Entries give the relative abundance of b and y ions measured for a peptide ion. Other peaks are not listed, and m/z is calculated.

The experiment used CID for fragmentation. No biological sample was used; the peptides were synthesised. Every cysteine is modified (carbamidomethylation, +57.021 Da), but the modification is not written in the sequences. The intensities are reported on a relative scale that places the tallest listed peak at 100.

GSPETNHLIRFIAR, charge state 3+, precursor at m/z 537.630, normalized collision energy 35
175.119   1 y1
180.124   1 y3(2+)
242.114   1 b3
246.156   1 y2
331.708   1 y5(2+)
359.240   1 y3
362.156   1 b7(2+)
371.156   1 b4
388.250   5 y6(2+)
444.793   5 y7(2+)
472.204   2 b5
475.241   2 b9(2+)
506.309   1 y4
513.322   6 y8(2+)
553.291   1 b10(2+)
570.343   6 y9(2+)
586.247   1 b6
620.867   24 y10(2+)
626.825   1 b11(2+)
662.410   2 y5
683.367   2 b12(2+)
685.389   22 y11(2+)
718.886   2 b13(2+)
723.306   7 b7
733.915   100 y12(2+)
775.494   3 y6
777.431   2 y13(2+)
836.390   1 b8
888.578   1 y7
949.474   1 b9
1025.637   1 y8

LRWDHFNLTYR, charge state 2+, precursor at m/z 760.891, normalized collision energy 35
270.192   4 b2
338.182   1 y2
428.217   1 b6(2+)
439.230   4 y3
456.272   2 b3
475.746   3 y7(2+)
485.238   6 b7(2+)
533.259   2 y8(2+)
541.780   6 b8(2+)
552.314   2 y4
571.299   73 b4
592.304   2 b9(2+)
626.299   15 y9(2+)
666.357   8 y5
673.836   4 b10(2+)
704.349   7 y10(2+)
708.358   4 b5
813.425   9 y6
855.426   3 b6
950.484   100 y7
969.469   3 b7
1065.511   6 y8
1082.553   4 b8
1183.601   1 b9
1251.591   13 y9
1346.664   5 b10

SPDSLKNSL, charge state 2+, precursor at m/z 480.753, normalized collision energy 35
185.092   27 b2
219.134   40 y2
231.140   1 y4(2+)
300.119   38 b3
331.198   2 y6(2+)
333.177   10 y3
387.151   27 b4
388.711   12 y7(2+)
415.206   51 b8(2+)
437.237   100 y8(2+)
461.272   56 y4
500.235   30 b5
574.356   45 y5
628.330   21 b6
661.388   55 y6
742.373   23 b7
776.415   79 y7
829.405   49 b8
873.468   1 y8

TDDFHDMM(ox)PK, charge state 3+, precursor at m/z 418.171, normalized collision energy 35
147.113   3 y1
196.104   1 y3(2+)
217.082   11 b2
244.166   3 y2
308.622   3 b5(2+)
319.138   1 y5(2+)
332.109   8 b3
366.135   2 b6(2+)
387.667   9 y6(2+)
391.201   10 y3
431.655   1 b7(2+)
461.202   21 y7(2+)
479.177   2 b4
518.715   79 y8(2+)
522.241   6 y4
553.700   6 b9(2+)
576.228   100 y9(2+)
616.236   1 b5
637.268   5 y5
731.263   1 b6
774.327   1 y6
862.304   1 b7
1009.339   1 b8

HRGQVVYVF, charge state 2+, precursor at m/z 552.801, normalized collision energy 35
166.086   1 y1
240.127   1 b4(2+)
265.155   5 y2
289.662   1 b5(2+)
294.167   1 b2
339.196   6 b6(2+)
351.189   1 b3
420.727   57 b7(2+)
428.218   2 y3
470.262   100 b8(2+)
479.247   3 b4
484.272   1 y8(2+)
527.286   1 y4
578.316   4 b5
626.355   1 y5
677.384   15 b6
754.413   1 y6
811.435   1 y7
840.448   13 b7
939.516   5 b8
967.536   1 y8

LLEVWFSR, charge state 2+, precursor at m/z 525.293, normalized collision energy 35
175.119   4 y1
227.175   39 b2
262.151   9 y2
298.153   2 y4(2+)
356.218   20 b3
409.219   23 y3
412.208   10 y6(2+)
455.286   23 b4
468.751   5 y7(2+)
595.299   57 y4
641.366   10 b5
694.367   37 y5
788.434   7 b6
823.410   100 y6
875.466   3 b7
936.494   5 y7

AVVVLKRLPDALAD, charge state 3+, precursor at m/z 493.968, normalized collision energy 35
171.113   2 b2
205.082   4 y2
270.181   1 b3
318.166   1 y3
369.250   1 b4
389.203   1 y4
440.311   1 b8(2+)
482.334   1 b5
499.785   1 y9(2+)
504.230   1 y5
546.350   1 b10(2+)
556.327   1 y10(2+)
581.869   2 b11(2+)
601.283   1 y6
605.861   4 y11(2+)
638.411   24 b12(2+)
655.396   31 y12(2+)
673.930   100 b13(2+)
766.530   1 b7
879.614   1 b8